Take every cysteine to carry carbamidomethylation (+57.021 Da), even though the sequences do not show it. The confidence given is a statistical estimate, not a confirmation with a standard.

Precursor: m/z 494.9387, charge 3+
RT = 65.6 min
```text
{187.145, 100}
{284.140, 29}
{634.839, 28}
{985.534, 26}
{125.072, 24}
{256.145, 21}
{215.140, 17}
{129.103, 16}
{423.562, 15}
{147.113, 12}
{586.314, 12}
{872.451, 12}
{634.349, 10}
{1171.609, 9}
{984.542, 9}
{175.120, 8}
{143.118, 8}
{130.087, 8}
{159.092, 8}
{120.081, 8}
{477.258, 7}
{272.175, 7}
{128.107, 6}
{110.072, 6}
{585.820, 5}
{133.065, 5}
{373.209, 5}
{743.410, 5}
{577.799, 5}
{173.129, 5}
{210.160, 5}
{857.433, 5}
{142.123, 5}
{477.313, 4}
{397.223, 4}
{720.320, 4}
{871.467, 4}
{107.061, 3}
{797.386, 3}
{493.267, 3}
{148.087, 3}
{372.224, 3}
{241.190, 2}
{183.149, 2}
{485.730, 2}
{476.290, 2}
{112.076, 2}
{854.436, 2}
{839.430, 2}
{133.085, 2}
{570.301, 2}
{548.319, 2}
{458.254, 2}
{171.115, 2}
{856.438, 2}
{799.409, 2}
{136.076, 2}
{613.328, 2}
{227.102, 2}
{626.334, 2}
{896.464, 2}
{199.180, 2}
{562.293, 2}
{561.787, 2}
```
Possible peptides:
  TIPWLEDRVPQ[+0.9840]K, probability 95%
Monoisotopic mass: 1481.7878 Da; Precursor mass error: +4.3 ppm; Matched intensity: 64%
Marked peaks: y1-H2O 129.103; y1-NH3 130.087; y1 147.113; imm. W 159.092; a2 187.145; b2 215.140; internal-PQ[+0.9840] 227.102; internal-PW-CO 256.145; internal-PW 284.140; y3 373.209; internal-IPW 397.223; y10^3+ 423.562; y8^2+ 493.267; y9-NH3^2+ 577.799; y9^2+ 586.314; y10^2+ 634.839; y6 743.410; y7-H2O 854.436; y7 872.451; y8 985.534; y9 1171.609

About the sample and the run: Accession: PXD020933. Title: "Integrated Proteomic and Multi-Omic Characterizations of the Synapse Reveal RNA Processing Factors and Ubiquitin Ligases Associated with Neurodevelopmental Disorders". Organisms in this study: Homo sapiens and Mus musculus. PSD fractionation (sucrose/Triton/deoxycholate) or antibody immunoprecipitation from cortex lysate; SDS-PAGE, gel slices trypsin-digested, peptides extracted, stage-tip desalting; nanoLC (EASY-nLC1200) on Q Exactive Plus Orbitrap. Proteolytic enzyme: trypsin. The fragmentation method was HCD.